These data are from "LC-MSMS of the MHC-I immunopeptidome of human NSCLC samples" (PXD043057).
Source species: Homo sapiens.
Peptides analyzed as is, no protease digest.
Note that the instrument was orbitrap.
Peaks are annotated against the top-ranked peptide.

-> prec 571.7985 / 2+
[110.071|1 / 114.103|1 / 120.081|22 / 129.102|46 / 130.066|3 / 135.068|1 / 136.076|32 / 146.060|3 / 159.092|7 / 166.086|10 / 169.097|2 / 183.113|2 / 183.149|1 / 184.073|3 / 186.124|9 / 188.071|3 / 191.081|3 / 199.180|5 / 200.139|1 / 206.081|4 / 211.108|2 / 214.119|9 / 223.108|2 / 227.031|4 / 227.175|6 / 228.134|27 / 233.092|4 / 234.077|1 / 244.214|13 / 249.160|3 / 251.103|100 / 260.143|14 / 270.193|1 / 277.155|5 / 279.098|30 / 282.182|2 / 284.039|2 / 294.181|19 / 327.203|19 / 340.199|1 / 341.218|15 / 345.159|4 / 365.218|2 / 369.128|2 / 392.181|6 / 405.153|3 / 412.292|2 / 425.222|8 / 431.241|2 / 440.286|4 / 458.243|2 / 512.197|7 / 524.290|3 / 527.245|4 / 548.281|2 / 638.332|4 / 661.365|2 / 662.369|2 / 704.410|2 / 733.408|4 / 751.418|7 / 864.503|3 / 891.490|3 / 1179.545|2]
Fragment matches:
m/z 166.09: y1
m/z 294.18: y2
m/z 425.22: y3
m/z 524.29: y4
m/z 638.33: y5
m/z 751.42: y6
m/z 864.50: y7
m/z 279.10: b2
m/z 392.18: b3
m/z 277.16: y2-NH3
m/z 251.10: a2
m/z 186.12: internal NV-CO
m/z 199.18: internal IL-CO
m/z 200.14: internal LN-CO
m/z 214.12: internal NV
m/z 227.18: internal IL
m/z 228.13: internal LN
m/z 260.14: internal MK
m/z 327.20: internal LNV
m/z 341.22: internal ILN
m/z 345.16: internal NVM
m/z 440.29: internal ILNV
m/z 458.24: internal LNVM
m/z 120.08: immonium F
m/z 136.08: immonium Y
Proposed peptide: DYILNVMKF
Estimated probability: 99%
Modifications: none | Chemical formula: C54H83N11O14S | Theoretical neutral mass: 1141.5842 Da | Bond coverage: 7 of 8 | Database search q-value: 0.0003 | Order taken from the database: D1-Y2